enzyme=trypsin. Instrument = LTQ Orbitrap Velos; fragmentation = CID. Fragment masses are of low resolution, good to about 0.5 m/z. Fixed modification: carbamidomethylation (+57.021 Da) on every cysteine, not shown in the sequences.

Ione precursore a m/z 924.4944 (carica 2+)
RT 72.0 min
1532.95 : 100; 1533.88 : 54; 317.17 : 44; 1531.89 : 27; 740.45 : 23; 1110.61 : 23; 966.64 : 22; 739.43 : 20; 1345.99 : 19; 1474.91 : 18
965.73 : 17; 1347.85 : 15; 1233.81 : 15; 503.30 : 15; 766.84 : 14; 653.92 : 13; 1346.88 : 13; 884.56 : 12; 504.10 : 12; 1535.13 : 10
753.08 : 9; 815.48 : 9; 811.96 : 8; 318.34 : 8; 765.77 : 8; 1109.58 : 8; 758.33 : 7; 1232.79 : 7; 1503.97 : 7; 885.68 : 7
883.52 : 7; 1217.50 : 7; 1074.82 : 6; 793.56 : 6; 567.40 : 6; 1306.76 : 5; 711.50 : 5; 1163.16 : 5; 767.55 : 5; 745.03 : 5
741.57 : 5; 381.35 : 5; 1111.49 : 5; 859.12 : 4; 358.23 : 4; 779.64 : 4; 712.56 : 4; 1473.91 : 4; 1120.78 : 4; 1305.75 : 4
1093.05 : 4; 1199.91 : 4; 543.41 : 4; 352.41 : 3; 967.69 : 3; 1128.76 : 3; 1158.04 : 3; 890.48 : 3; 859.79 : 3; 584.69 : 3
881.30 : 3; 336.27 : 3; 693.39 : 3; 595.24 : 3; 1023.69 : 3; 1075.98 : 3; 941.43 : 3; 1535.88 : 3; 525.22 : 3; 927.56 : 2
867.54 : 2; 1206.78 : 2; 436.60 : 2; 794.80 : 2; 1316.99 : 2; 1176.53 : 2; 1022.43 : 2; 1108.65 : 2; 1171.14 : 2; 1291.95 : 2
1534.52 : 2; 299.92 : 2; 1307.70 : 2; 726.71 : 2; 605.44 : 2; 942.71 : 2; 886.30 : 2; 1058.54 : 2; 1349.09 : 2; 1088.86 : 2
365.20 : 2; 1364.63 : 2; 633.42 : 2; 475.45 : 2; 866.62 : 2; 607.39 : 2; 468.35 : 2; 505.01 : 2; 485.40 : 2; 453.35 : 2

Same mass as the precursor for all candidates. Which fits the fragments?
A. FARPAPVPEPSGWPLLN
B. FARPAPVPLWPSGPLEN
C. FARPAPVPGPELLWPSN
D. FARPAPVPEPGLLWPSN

The answer is D, FARPAPVPEPGLLWPSN. Ion matches (b and y): 10 for A, 9 for B, 12 for C and 14 for D.

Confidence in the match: 0.99
Interpreted peaks:
317.17 → y(3)
358.23 → b(3)-NH3
503.30 → y(4)
543.41 → b(5)
739.43 → b(7)
883.52 → y(8)
965.73 → b(9)
1109.58 → y(10)
1232.79 → b(12)
1305.75 → y(12)
1345.99 → b(13)
1346.88 → b(13) iso1
1473.91 → y(14)
1531.89 → b(14)